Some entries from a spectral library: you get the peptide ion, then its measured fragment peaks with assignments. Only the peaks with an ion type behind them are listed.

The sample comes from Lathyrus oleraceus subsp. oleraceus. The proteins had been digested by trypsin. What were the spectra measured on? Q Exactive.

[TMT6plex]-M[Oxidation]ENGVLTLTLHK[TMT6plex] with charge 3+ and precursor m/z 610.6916
moz 110.072, y 26, ion Imm-H
moz 230.170, y 50, ion intact tag
moz 313.713, y 4, ion y3++
moz 364.235, y 3, ion y4++
moz 376.275, y 64, ion y1+
moz 377.205, y 3, ion b1+
moz 442.250, y 4, ion b2-CH4SO+
moz 495.324, y 3, ion y2-H2O+
moz 513.335, y 100, ion y2+
moz 556.291, y 5, ion b3-CH4SO+
moz 613.314, y 43, ion b4-CH4SO+
moz 620.291, y 4, ion b3+
moz 626.418, y 18, ion y3+
moz 677.312, y 40, ion b4+
moz 712.383, y 35, ion b5-CH4SO+
moz 727.466, y 18, ion y4+
moz 748.384, y 11, ion a5+
moz 776.380, y 42, ion b5+
moz 825.466, y 19, ion b6-CH4SO+
moz 840.550, y 6, ion y5+
moz 889.465, y 10, ion b6+
moz 926.508, y 9, ion b7-CH4SO+
moz 941.598, y 4, ion y6+
moz 972.502, y 6, ion b7-H2O+
moz 990.507, y 3, ion b7+
Est. probability: 99%

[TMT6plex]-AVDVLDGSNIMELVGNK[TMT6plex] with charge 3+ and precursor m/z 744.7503
moz 173.056, y 4, ion internal DG
moz 229.118, y 10, ion internal LD
moz 230.170, y 63, ion intact tag
moz 261.090, y 13, ion internal ME
moz 286.140, y 4, ion internal LDG
moz 301.207, y 11, ion b1+
moz 358.264, y 4, ion y1-H2O+
moz 372.280, y 4, ion a2+
moz 374.173, y 5, ion internal IME
moz 376.275, y 28, ion y1+
moz 400.276, y 11, ion b2+
moz 473.293, y 7, ion y2-NH3+
moz 490.318, y 23, ion y2+
moz 515.303, y 70, ion b3+
moz 530.312, y 5, ion y3-NH3+
moz 547.340, y 100, ion y3+
moz 586.376, y 5, ion a4+
moz 614.371, y 99, ion b4+
moz 646.408, y 42, ion y4+
moz 727.455, y 71, ion b5+
moz 759.492, y 16, ion y5+
moz 842.482, y 60, ion b6+
moz 888.536, y 9, ion y6+
moz 899.504, y 31, ion b7+
moz 958.546, y 7, ion a8+
moz 968.525, y 29, ion b8-H2O+
moz 986.535, y 24, ion b8+
moz 1019.574, y 8, ion y7+
moz 1072.585, y 7, ion a9+
moz 1082.566, y 19, ion b9-H2O+
moz 1100.578, y 59, ion b9+
moz 1195.650, y 6, ion b10-H2O+
moz 1213.667, y 36, ion b10+
Est. probability: 99%

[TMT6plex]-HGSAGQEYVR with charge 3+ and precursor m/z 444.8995
moz 136.076, y 38, ion Imm-Y
moz 158.092, y 11, ion y1-NH3+
moz 175.119, y 67, ion y1+
moz 184.118, y 100, ion b1++
moz 212.629, y 23, ion b2++
moz 230.170, y 53, ion intact tag
moz 247.140, y 50, ion b3-H2O++
moz 256.145, y 28, ion b3++
moz 257.160, y 15, ion y2-NH3+
moz 282.658, y 19, ion b4-H2O++
moz 291.663, y 24, ion b4++
moz 339.234, y 24, ion a1+
moz 367.229, y 53, ion b1+
moz 420.224, y 16, ion y3-NH3+
moz 424.252, y 28, ion b2+
moz 437.251, y 44, ion y3+
moz 483.289, y 29, ion a3+
moz 511.283, y 40, ion b3+
moz 566.292, y 43, ion y4+
Est. probability: 99%

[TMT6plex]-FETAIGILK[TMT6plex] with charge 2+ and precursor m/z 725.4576
moz 120.081, y 12, ion Imm-F
moz 230.170, y 100, ion intact tag
moz 349.244, y 12, ion a1+
moz 376.276, y 36, ion y1+
moz 377.239, y 10, ion b1+
moz 478.286, y 7, ion a2+
moz 489.359, y 19, ion y2+
moz 506.281, y 23, ion b2+
moz 602.443, y 4, ion y3+
moz 607.329, y 17, ion b3+
moz 650.370, y 6, ion a4+
moz 659.466, y 16, ion y4+
moz 660.354, y 5, ion b4-H2O+
moz 678.367, y 28, ion b4+
moz 772.553, y 4, ion y5+
moz 791.449, y 13, ion b5+
moz 843.586, y 5, ion y6+
moz 848.473, y 25, ion b6+
moz 1449.903, y 18, ion p+
Est. probability: 99%